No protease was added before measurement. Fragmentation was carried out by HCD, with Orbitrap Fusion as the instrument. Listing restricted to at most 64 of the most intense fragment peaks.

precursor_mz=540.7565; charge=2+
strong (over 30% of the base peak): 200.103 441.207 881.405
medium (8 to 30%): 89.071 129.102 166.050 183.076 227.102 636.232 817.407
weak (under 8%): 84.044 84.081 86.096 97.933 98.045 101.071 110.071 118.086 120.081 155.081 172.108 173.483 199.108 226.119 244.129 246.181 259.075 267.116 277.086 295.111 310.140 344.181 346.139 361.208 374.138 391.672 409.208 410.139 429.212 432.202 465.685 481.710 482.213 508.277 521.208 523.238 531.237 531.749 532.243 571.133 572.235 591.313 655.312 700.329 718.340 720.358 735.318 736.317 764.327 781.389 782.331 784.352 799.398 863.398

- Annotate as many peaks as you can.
  118.086 y1 +V, 246.181 y2 +K, 361.208 y3 +D, 508.277 y4 +F, 655.312 y5 +M[Oxidation], 784.352 y6 +E, 881.405 y7 +P, 441.207 y7^2+, 200.103 b2 +AQ, 482.213 b8^2+, 344.181 y3-NH3, 591.313 y5-CH4SO, 720.358 y6-CH4SO, 817.407 y7-CH4SO, 863.398 y7-H2O, 409.208 y7-CH4SO^2+, 432.202 y7-H2O^2+, 183.076 b2-NH3, 172.108 a2, 531.749 prec-H2O^2+, 532.243 prec-NH3^2+, 199.108 int PE-CO, 226.119 int QP, 227.102 int PE, 244.129 int DK, 259.075 int EM[Oxidation]-H2O, 267.116 int M[Oxidation]F-CO, 277.086 int EM[Oxidation], 295.111 int M[Oxidation]F, 374.138 int PEM[Oxidation], 410.139 int M[Oxidation]FD, 521.208 int PEM[Oxidation]F, 636.232 int PEM[Oxidation]FD, 764.327 int PEM[Oxidation]FDK, 84.044 imm(E-H2O), 84.081 imm(K-NH3), 101.071 imm(Q), 120.081 imm(F)

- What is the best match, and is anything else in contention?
  1) AQPEM[Oxidation]FDKV (99%)

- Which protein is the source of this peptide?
  tRNA (cytosine(34)-C(5))-methyltransferase, mitochondrial (NSUN3, Q9H649), residues 200 to 208.